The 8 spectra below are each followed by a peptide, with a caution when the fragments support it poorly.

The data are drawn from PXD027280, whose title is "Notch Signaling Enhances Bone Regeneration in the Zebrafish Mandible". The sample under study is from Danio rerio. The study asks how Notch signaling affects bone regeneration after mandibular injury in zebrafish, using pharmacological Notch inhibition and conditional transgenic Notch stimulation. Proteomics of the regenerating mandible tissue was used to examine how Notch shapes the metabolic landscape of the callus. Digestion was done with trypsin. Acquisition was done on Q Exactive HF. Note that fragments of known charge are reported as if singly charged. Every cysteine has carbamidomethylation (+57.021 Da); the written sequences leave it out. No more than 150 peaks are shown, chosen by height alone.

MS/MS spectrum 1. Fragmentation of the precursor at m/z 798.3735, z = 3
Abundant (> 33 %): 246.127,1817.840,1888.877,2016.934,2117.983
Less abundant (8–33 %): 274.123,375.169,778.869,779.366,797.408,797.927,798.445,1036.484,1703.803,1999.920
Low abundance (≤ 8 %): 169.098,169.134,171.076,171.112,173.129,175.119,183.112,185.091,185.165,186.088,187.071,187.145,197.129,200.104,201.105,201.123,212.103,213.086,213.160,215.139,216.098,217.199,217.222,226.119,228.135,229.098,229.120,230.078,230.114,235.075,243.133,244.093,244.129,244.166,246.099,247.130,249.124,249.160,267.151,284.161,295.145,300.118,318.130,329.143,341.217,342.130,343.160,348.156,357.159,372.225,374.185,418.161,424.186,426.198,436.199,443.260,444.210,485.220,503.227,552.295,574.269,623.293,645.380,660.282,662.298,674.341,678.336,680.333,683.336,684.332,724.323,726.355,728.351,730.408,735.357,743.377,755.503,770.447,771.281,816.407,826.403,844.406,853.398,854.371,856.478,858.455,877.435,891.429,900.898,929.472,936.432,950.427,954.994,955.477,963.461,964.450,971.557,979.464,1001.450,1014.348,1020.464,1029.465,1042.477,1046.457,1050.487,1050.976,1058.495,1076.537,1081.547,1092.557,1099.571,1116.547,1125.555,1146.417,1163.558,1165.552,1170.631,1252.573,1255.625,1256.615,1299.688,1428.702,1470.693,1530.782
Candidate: LGYTCERRATYVSDGVECVR at M+2, 30%
Annotated peaks: 779.366 is b13^2+, 1036.484 is b8, 1470.693 is b12, 175.119 is y1, 1029.465 is y17^2+, 1020.464 is y9, 171.112 is b2

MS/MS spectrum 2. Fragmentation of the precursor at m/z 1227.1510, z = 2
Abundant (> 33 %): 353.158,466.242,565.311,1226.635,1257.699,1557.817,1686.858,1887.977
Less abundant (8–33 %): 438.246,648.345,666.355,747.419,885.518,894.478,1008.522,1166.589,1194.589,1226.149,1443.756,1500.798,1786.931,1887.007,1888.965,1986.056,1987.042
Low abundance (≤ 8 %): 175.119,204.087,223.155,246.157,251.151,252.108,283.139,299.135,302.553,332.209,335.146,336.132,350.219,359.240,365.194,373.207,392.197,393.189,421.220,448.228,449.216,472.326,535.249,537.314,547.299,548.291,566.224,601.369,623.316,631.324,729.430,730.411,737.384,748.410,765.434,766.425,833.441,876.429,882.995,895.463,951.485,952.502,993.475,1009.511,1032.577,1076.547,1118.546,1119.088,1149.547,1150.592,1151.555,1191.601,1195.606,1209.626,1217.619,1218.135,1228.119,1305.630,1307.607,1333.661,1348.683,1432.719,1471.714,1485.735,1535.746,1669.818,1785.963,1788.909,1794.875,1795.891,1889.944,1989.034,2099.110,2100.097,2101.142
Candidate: TNHLVTVEGGWPQFGVGAEILAR at M+2, 99%
Modified residues: none | Molecular formula: C111H171N31O32 | Bonds covered: 17 of 22 | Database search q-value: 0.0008
Annotated peaks: 1257.699 is y12, 1686.858 is y16, 1557.817 is y15, 466.242 is b4, 353.158 is b3, 565.311 is b5, 1887.007 is y18, 1500.798 is y14, 648.345 is b6-H2O, 1443.756 is y13, 1226.149 is p^2+, 1008.522 is b10, 747.419 is b7-H2O, 1194.589 is b11, 666.355 is b6, 1986.056 is y19, 885.518 is y9, 438.246 is a4, 894.478 is b8, 729.430 is y7, 1785.963 is y17, 765.434 is b7, 251.151 is internal HL, 748.410 is b7-NH3, 175.119 is y1, 449.216 is b4-NH3, 537.314 is a5, 1669.818 is y16-NH3, 335.146 is b3-H2O, 2100.097 is y20 isotope, 246.157 is y2, 2099.110 is y20, 1032.577 is y10, 1217.619 is p-NH3^2+, 336.132 is b3-NH3, 359.240 is y3, 951.485 is b9, 223.155 is internal HL-CO, 548.291 is b5-NH3, 601.369 is y5, 472.326 is y4, 365.194 is internal NHL, 350.219 is internal HLV, 448.228 is b4-H2O, 547.299 is b5-H2O, 252.108 is internal NH

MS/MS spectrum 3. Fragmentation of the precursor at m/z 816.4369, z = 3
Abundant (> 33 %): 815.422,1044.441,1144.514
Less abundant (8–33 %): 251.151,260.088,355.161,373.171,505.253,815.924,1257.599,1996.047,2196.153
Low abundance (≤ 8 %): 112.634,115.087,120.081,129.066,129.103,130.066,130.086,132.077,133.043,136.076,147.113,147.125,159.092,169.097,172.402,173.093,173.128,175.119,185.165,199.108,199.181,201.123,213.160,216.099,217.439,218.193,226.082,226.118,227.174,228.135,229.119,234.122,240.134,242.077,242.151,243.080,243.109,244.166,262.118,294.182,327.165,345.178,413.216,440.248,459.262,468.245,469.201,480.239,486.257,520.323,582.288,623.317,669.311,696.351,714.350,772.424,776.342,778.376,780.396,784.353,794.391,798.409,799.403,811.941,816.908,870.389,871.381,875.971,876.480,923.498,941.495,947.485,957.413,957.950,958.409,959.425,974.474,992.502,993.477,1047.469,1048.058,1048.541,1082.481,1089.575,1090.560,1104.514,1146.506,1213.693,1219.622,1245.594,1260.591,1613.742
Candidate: LHTVNMQSPNVADGRPQSLILR at M+1, 90%
Modified residues: none | Molecular formula: C104H176N34O32S | Bonds covered: 7 of 21 | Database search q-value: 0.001
Annotated peaks: 2196.153 is y20, 1996.047 is y18, 251.151 is b2, 175.119 is y1, 1048.058 is y19^2+, 520.323 is y9^2+, 1089.575 is y20-H2O^2+, 941.495 is y17^2+, 875.971 is y16^2+, 1104.514 is b10-H2O, 876.480 is y16^2+ isotope, 696.351 is b6

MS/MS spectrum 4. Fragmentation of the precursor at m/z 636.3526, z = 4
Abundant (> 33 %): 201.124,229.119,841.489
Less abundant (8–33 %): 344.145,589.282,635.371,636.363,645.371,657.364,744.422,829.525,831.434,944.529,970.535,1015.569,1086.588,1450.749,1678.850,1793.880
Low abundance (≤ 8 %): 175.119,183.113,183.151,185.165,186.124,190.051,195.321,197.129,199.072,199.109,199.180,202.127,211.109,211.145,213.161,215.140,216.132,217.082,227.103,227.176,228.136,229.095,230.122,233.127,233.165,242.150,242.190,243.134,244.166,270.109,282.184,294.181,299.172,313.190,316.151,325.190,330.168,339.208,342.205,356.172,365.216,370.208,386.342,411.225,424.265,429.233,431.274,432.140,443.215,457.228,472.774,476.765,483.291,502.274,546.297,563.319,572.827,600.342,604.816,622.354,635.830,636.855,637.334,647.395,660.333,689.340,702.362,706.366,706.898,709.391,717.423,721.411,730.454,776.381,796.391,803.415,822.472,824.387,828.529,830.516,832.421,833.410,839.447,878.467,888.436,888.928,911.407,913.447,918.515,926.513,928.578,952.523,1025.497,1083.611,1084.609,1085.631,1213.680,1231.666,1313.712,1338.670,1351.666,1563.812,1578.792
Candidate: unidentified

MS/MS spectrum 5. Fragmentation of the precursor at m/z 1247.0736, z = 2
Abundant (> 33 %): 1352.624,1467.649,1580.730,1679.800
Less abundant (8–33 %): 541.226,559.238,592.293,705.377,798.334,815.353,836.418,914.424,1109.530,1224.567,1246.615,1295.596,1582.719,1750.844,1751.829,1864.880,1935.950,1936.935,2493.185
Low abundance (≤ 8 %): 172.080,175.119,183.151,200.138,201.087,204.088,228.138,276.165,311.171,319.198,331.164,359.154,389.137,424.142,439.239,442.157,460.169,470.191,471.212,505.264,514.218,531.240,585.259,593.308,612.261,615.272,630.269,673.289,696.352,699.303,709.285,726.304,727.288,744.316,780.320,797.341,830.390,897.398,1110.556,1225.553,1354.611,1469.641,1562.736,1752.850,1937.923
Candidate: KQ(deam)EQMQHRPMGDMMLHQGGPR, 15%; KQEQ(deam)MQHRPMGDMMLHQGGPR, 10%; KQEQMQ(deam)HRPMGDMMLHQGGPR, 10%
The doubt is over which residue is modified.
Annotated peaks (top candidate): 1352.624 is b11, 1467.649 is b12, 1295.596 is b10, 1582.719 is y14, 175.119 is y1

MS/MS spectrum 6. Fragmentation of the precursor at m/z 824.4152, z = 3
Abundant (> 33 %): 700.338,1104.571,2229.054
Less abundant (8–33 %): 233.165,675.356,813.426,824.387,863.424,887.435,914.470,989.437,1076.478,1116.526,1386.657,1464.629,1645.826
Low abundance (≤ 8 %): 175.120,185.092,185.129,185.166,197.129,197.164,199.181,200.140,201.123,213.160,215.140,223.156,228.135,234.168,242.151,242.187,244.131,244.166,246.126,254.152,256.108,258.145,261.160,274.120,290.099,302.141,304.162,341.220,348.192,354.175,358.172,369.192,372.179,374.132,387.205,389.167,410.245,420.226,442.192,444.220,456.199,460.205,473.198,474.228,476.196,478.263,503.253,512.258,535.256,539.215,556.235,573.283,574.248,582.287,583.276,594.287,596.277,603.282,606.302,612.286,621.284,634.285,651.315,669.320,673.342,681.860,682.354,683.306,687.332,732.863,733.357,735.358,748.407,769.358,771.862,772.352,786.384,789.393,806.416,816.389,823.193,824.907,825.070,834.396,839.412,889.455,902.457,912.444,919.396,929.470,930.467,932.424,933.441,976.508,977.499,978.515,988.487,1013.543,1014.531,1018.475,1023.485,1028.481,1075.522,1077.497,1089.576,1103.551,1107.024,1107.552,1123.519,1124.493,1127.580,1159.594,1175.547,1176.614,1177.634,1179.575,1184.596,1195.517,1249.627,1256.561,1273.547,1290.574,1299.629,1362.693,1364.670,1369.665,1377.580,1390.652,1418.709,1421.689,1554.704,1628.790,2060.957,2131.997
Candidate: LKPASGRPLCPSMSTPDGWGVTR at M+1, 80%
Annotated peaks: 2229.054 is y21, 887.435 is y8, 675.356 is y6, 2060.957 is y19, 242.187 is b2, 175.120 is y1, 2131.997 is y20, 1075.522 is y10, 733.357 is b14-NH3^2+, 988.487 is y9, 786.384 is y22^3+, 258.145 is internal GVT, 732.863 is b14-H2O^2+, 1177.634 is b11, 197.129 is b4-NH3^2+, 1390.652 is y13, 444.220 is y8^2+

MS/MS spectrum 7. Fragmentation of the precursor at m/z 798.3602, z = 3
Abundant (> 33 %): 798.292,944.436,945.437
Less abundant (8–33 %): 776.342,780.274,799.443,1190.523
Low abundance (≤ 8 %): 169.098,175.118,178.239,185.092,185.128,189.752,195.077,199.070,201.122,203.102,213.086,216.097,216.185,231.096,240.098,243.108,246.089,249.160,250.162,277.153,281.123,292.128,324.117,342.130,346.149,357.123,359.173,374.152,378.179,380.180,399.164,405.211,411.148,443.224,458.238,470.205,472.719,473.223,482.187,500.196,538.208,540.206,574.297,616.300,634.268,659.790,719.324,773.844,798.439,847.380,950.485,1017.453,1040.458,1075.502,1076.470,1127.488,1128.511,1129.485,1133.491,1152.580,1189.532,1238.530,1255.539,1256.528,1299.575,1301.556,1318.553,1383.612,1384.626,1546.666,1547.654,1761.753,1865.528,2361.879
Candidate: ETESAISQYQQSSSSYSAHSSK at M+1, 90%
Modified residues: none | Molecular formula: C98H150N28O42 | Bonds covered: 9 of 21 | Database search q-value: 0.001
Annotated peaks: 1761.753 is y16, 1238.530 is y12-NH3, 1127.488 is y11, 1040.458 is y10, 500.196 is b5-H2O, 213.086 is b2-H2O, 342.130 is b3-H2O, 1384.626 is y13 isotope, 616.300 is y6, 203.102 is a2, 1255.539 is y12, 773.844 is y14^2+, 231.096 is b2, 1546.666 is y14, 458.238 is y4, 1383.612 is y13

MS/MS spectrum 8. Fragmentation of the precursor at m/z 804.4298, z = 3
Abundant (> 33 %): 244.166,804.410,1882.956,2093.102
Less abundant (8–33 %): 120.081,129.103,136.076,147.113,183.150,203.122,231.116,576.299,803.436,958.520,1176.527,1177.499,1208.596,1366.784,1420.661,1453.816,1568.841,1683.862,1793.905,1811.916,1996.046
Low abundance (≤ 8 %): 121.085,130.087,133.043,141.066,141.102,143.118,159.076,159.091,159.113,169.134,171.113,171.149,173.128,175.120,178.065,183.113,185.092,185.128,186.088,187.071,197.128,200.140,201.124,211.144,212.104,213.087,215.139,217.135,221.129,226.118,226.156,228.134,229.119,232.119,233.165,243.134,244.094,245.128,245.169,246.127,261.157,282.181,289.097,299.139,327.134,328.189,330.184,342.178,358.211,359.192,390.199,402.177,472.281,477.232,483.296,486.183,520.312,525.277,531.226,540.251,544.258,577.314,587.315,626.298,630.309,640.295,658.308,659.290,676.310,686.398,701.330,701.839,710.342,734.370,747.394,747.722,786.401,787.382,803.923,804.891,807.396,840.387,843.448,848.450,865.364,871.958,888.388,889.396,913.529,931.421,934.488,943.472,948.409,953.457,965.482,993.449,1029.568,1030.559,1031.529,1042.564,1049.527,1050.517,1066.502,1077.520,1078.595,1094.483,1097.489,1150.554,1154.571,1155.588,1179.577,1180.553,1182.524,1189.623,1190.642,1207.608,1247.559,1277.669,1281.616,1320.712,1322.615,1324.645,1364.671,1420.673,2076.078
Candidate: VAFPLAQDDSPGTSTTPARPLLR at M+1, 85%
Modified residues: none | Molecular formula: C106H172N30O34 | Bonds covered: 10 of 22 | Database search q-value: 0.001
Annotated peaks: 1882.956 is y18, 2093.102 is y20, 1453.816 is y14, 120.081 is immonium F, 1811.916 is y17, 1568.841 is y15, 1996.046 is y19, 1683.862 is y16, 1793.905 is y17-H2O, 1366.784 is y13, 175.120 is y1, 171.113 is b2, 747.394 is y21^3+, 282.181 is internal PLA, 143.118 is a2, 640.295 is internal PLAQDD, 2076.078 is y20-NH3, 121.085 is immonium F isotope, 358.211 is internal FPL, 1180.553 is b12-H2O, 1281.616 is b13-H2O, 747.722 is y21^3+ isotope